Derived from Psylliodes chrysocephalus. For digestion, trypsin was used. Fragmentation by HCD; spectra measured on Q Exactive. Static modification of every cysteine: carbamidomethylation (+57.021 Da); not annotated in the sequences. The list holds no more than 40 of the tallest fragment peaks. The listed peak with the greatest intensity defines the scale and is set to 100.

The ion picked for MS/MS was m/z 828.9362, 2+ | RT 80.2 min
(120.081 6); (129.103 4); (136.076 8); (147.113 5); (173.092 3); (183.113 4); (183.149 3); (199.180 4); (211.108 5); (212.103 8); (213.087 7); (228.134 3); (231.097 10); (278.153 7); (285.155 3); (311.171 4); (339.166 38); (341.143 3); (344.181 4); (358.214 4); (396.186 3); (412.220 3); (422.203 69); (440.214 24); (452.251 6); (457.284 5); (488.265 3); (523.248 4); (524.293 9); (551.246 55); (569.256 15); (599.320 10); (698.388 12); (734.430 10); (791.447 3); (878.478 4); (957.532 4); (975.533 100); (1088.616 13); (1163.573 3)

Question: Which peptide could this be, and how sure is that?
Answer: (-17.03)-QVQTEIPGSPIFVMK (0.99)

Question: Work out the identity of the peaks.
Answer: 120.08 imm(F), 129.10 y1-H2O, 147.11 y1, 183.11 a2, 211.11 b2, 213.09 internal-TE-H2O, 228.13 internal-VQ, 231.10 internal-TE, 278.15 y2, 311.17 a3, 339.17 b3, 344.18 internal-TEI, 358.21 internal-PIF, 412.22 a4, 422.20 b4-H2O, 440.21 b4, 452.25 internal-PGSPI, 457.28 internal-PIFV, 488.27 y9^2, 524.29 y4, 551.25 b5-H2O, 569.26 b5, 599.32 internal-PGSPIF, 734.43 y6, 878.48 y8, 975.53 y9, 1088.62 y10

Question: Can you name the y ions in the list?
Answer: y1, y2, y4, y6, y8, y9 and y10.

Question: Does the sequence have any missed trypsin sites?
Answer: No missed sites.

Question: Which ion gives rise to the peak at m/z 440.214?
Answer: The annotation at m/z 440.214 is b4, which stands for the first 4 residues (QVQT), charge 1+.

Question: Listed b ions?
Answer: b2, b3, b4 and b5.